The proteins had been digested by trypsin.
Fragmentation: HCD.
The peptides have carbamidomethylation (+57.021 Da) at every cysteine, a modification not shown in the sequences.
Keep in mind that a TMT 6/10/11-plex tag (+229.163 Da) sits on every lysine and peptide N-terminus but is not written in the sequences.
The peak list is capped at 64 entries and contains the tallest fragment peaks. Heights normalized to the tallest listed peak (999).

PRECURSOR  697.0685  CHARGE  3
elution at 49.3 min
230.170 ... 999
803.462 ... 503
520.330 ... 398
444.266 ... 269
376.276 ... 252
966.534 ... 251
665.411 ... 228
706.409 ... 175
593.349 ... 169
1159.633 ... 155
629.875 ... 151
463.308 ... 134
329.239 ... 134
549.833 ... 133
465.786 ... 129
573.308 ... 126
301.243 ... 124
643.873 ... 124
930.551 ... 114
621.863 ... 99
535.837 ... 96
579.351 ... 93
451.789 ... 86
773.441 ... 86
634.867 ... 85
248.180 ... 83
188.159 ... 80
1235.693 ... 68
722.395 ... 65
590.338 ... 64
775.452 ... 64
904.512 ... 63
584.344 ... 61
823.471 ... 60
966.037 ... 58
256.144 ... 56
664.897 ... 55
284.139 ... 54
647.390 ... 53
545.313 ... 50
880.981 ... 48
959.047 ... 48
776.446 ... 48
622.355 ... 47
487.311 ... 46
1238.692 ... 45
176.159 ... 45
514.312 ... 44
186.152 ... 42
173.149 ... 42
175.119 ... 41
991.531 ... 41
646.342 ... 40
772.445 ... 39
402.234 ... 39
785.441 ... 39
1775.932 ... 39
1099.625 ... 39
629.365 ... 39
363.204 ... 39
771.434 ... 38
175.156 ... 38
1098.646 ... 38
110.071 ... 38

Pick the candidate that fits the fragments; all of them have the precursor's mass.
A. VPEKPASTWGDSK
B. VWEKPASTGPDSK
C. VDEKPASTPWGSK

C

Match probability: 0.99
What each peak is: 230.170 -> whole tag, 256.144 -> internal-PW-CO, 284.139 -> internal-PW, 301.243 -> a1, 329.239 -> b1, 376.276 -> y1, 402.234 -> y5(2+), 444.266 -> b2, 463.308 -> y2, 465.786 -> b4(2+), 487.311 -> internal-EK, 514.312 -> b5(2+), 520.330 -> y3, 545.313 -> a3, 549.833 -> b6(2+), 573.308 -> b3, 584.344 -> b7-H2O(2+), 593.349 -> b7(2+), 634.867 -> b8-H2O(2+), 643.873 -> b8(2+), 706.409 -> y4, 785.441 -> b10(2+), 803.462 -> y5, 823.471 -> y11(2+), 880.981 -> y12(2+), 904.512 -> y6, 1098.646 -> b6, 1159.633 -> y9